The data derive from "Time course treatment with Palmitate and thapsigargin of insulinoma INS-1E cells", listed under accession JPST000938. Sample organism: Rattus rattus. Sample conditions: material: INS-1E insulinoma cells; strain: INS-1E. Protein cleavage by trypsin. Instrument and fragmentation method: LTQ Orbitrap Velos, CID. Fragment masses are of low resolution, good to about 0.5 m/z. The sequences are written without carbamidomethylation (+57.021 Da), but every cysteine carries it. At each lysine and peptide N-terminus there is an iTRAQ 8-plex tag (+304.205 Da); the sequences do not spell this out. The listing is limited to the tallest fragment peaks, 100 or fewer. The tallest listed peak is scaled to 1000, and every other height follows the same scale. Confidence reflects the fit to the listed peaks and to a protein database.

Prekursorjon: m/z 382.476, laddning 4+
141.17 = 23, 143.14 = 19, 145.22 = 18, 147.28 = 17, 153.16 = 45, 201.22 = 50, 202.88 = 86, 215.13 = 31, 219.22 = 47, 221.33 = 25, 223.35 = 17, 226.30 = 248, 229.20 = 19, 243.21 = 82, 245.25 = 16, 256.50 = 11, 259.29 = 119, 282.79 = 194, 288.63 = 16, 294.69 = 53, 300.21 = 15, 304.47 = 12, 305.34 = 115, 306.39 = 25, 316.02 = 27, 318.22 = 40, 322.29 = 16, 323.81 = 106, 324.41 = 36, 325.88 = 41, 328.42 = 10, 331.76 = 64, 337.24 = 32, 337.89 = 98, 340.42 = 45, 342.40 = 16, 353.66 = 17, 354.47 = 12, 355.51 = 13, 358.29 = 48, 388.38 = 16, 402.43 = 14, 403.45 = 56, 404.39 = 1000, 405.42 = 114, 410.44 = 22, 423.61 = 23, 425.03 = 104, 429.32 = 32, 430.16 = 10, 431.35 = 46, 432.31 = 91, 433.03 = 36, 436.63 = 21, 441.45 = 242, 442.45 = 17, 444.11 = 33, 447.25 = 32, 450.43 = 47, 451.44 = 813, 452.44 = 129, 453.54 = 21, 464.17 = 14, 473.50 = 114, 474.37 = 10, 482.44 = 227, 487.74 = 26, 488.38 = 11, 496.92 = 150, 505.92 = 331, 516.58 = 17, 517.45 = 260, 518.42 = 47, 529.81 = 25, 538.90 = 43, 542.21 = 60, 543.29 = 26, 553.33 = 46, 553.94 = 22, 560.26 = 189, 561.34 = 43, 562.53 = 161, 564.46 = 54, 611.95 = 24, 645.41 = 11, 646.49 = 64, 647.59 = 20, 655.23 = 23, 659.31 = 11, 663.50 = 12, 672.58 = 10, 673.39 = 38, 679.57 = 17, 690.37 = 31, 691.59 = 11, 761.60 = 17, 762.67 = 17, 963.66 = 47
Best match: VLEDSDLK - 0.99
Modifications: only the fixed ones; Explained intensity: 67%; Bonds covered: 6 of 7; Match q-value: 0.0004; Observed mass: 1525.875 Da
Labelled peaks:
451.44	y1
226.30	y1^2
564.46	y2
282.79	y2^2
441.45	y5^2
505.92	y6^2
562.53	y7^2
404.39	b1
202.88	b1^2
517.45	b2
259.29	b2^2
646.49	b3
323.81	b3^2
425.03	b5^2
963.66	b6
482.44	b6^2
538.90	b7^2
432.31	y5-H2O^2
496.92	y6-H2O^2
473.50	b6-H2O^2
405.42	b1 13C
452.44	y1 13C
518.42	b2 13C
647.59	b3 13C